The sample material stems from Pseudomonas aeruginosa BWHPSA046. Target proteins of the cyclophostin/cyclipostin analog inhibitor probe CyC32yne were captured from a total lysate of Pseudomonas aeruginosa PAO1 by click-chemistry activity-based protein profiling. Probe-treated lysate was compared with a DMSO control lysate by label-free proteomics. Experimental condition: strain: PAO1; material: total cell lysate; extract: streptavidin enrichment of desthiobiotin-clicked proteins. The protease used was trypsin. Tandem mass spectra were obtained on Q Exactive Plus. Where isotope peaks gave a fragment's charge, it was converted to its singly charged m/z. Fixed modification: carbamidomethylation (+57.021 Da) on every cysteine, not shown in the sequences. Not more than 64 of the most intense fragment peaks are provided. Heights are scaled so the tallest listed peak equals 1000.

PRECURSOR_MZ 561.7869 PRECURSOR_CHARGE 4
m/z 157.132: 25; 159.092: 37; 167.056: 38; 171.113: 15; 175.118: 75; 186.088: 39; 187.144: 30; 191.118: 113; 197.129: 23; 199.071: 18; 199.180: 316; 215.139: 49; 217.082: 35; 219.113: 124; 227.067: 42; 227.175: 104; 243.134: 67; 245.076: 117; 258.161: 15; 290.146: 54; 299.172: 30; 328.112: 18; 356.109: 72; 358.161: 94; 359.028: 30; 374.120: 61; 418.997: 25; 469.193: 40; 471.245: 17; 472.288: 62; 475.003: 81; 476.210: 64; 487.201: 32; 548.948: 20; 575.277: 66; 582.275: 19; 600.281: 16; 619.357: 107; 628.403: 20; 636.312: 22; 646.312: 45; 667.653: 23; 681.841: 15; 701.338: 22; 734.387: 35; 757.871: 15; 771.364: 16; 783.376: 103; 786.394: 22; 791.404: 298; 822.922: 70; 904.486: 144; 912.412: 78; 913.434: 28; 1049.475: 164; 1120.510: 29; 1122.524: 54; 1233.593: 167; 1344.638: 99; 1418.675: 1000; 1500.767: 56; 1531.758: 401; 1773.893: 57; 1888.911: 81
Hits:
#1 LLEDELLGQLAHEHAVGEDR: very strong, 99%
Mods: none
Monoisotopic mass: 2243.1182 Da
Share of listed intensity explained: 76%
Backbone bonds with an ion: 16 of 19
Order taken from the database: G8-Q9, G17-E18
Peak identities: y13 at 1418.675, y14 at 1531.758, a2 at 199.180, b14-17(2+) at 791.404, y11 at 1233.593, y9 at 1049.475, internal-ED at 245.076, b2 at 227.175, y7 at 783.376, y12-17 at 1344.638, internal-LED at 358.161, y17 at 1888.911, y8 at 912.412, y1 at 175.118, internal-EDE-18 at 356.109, y15(2+) at 822.922, internal-LE at 243.134, y5 at 575.277, y4 at 476.210, internal-EDE at 374.120, y16 at 1773.893, y2 at 290.146, internal-LE-28 at 215.139, y6 at 646.312, internal-ED-18 at 227.067, internal-GQ at 186.088, internal-ED-28 at 217.082, internal-LEDE at 487.201, internal-LGQ at 299.172, y10 at 1120.510, y15(3+) at 548.948, b5-18 at 582.275, b4 at 471.245, b5 at 600.281, y14-17(2+) at 757.871, internal-LG at 171.113